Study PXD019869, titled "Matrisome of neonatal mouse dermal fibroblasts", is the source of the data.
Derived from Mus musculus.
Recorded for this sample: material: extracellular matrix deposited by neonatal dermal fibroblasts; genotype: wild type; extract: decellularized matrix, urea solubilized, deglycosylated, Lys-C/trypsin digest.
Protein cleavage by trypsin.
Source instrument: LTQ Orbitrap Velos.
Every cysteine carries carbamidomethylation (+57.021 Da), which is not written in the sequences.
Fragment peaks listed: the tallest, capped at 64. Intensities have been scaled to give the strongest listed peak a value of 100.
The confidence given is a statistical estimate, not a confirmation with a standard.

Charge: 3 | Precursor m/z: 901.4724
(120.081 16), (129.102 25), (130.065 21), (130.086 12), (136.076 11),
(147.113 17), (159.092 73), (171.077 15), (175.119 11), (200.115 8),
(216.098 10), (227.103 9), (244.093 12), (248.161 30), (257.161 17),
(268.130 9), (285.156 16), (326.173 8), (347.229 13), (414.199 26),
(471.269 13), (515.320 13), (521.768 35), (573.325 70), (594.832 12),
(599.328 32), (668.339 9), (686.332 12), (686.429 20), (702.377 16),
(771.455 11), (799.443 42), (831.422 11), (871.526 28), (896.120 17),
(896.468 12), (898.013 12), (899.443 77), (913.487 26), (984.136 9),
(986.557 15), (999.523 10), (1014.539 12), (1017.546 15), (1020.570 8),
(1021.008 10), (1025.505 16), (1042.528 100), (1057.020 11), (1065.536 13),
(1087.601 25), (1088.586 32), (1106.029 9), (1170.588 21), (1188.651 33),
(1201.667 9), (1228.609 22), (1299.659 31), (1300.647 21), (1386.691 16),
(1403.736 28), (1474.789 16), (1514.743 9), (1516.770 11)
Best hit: (+43.01)-RSALQSINEWASQTTDGKLPEVTK (likely, 80%); alternatively another sequence or form (unlikely, 20%)
Fragment annotation: y1+ at 147.11, y2+ at 248.16, y3+ at 347.23, y5+ at 573.33, y8+ at 871.53, y9+ at 986.56, y10+ at 1087.60, y11+ at 1188.65, y11++ at 594.83, y13+ at 1403.74, y13++ at 702.38, y14+ at 1474.79, b1+ at 200.12, b4+ at 471.27, b5+ at 599.33, b7+ at 799.44, b8+ at 913.49, b9+ at 1042.53, b9++ at 521.77, b10+ at 1228.61, b11+ at 1299.66, b12+ at 1386.69, b13+ at 1514.74, b19++ at 1065.54, y1-H2O+ at 129.10, y1-NH3+ at 130.09, b8-NH3+ at 896.47, b9-NH3+ at 1025.51, b19-NH3++ at 1057.02, a9+ at 1014.54, internal-QS at 216.10, internal-PE at 227.10, internal-NE at 244.09, internal-PEV at 326.17, Imm-W at 159.09